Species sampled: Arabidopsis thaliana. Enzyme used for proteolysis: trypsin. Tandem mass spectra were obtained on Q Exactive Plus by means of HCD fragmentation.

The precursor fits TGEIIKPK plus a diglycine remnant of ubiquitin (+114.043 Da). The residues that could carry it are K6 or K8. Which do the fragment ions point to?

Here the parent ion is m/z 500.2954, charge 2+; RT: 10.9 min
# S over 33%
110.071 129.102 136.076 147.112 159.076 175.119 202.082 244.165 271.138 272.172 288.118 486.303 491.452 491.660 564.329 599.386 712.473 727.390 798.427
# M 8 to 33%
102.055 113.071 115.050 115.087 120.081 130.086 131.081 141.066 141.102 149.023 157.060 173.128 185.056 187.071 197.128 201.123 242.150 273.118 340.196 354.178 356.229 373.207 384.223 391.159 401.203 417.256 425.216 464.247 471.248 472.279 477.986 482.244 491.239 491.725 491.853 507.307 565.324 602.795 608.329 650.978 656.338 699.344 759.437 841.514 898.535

The signal assigned to y1 at 147.112 and y2 at 244.165 is compatible with K6 and not with K8. site: K6 | peptide: TGEIIK(gg)PK.

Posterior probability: 99%
Ions assigned: 102.055 is immonium E; 129.102 is y1-H2O; 130.086 is y1-NH3; 131.081 is a2; 141.066 is b2-H2O; 147.112 is y1; 159.076 is b2; 244.165 is y2; 288.118 is b3; 373.207 is a4; 401.203 is b4; 486.303 is y3; 599.386 is y4; 712.473 is y5; 841.514 is y6; 898.535 is y7